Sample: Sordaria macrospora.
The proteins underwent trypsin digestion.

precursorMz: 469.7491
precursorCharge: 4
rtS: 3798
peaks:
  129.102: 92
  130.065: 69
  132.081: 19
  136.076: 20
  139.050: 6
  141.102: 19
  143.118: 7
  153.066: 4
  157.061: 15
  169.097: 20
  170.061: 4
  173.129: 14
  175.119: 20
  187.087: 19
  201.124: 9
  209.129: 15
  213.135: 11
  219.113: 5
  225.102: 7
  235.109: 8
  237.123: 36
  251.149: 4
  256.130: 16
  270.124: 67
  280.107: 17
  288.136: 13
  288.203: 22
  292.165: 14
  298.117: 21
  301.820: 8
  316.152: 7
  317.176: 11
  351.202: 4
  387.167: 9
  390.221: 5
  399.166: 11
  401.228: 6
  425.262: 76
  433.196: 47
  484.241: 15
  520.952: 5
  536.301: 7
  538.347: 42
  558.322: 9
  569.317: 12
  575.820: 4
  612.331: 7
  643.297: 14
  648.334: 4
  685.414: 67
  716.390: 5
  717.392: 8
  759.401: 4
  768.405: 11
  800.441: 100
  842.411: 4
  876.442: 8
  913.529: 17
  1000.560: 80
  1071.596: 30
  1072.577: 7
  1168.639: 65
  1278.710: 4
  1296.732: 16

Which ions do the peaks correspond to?
175.119 y1
288.203 y2
425.262 y3
213.135 y3++
538.347 y4
685.414 y5
800.441 y6
913.529 y7
1000.560 y8
1071.596 y9
536.301 y9++
1168.639 y10
390.221 y10+++
1296.732 y11
520.952 y13+++
575.820 y10-H2O++
298.117 b2-H2O
399.166 b3-H2O
288.136 a2
141.102 int PA-CO
169.097 int PA
173.129 int SL-CO
201.124 int SL
251.149 int IH
256.130 int PAS
292.165 int YK
316.152 int SLD
484.241 int PASLD
136.076 Imm-Y

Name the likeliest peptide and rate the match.
EWTYKPASLDFIHIR
Conf.: secure
Next best: n/a

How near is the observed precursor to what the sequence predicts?
A theoretical m/z of 469.7493 puts the error at -0.3 ppm.

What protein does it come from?
Methyltransferase (SMACR_07617, A0A8S8ZZH8), residues 72 to 86.

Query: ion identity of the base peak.
That's y6 at m/z 800.441, in other words the last 6 residues (DFIHIR), charge 1+.

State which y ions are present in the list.
y1, y2, y3, y4, y5, y6, y7, y8, y9, y10, y11 and y13.